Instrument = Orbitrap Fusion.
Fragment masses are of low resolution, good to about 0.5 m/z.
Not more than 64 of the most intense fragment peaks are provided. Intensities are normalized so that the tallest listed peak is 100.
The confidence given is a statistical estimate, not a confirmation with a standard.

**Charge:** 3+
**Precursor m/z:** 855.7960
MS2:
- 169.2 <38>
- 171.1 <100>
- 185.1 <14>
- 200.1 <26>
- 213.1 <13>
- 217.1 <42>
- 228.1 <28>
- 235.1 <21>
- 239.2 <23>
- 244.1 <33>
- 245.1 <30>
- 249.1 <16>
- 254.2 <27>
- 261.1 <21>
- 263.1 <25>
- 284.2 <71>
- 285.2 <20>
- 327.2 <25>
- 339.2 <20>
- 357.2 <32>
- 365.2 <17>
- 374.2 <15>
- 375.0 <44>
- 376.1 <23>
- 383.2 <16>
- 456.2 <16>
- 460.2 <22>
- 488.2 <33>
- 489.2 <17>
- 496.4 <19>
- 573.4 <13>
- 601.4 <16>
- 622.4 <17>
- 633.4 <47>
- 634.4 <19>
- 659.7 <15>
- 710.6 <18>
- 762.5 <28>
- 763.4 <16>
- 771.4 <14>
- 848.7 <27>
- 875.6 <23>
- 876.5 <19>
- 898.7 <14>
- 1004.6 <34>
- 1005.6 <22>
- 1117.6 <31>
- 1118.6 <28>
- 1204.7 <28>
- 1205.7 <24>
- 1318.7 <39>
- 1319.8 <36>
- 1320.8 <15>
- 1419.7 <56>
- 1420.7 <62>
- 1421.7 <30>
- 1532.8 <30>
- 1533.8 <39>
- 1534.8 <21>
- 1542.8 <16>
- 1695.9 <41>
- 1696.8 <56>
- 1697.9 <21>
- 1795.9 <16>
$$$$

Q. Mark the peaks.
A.
  254.2 y2
  383.2 y3
  496.4 y4
  633.4 y5
  762.5 y6
  875.6 y7
  1004.6 y8
  1117.6 y9
  1204.7 y10
  1318.7 y11
  659.7 y11^2+
  1419.7 y12
  710.6 y12^2+
  1532.8 y13
  1695.9 y14
  848.7 y14^2+
  171.1 b2
  284.2 b3
  771.4 b7
  365.2 y3-18
  634.4 y5 13C
  763.4 y6 13C
  1005.6 y8 13C
  1205.7 y10 13C
  1319.8 y11 13C

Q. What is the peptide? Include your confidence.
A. AVLMENIVYLTNSLELEHIEVK[Label:13C(6)15N(2)]
ID confidence: near certain, 99%

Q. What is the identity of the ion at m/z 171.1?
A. The ion observed at m/z 171.1 is b2. It represents the first 2 residues (AV), charge 1+.

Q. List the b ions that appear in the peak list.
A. b2, b3 and b7.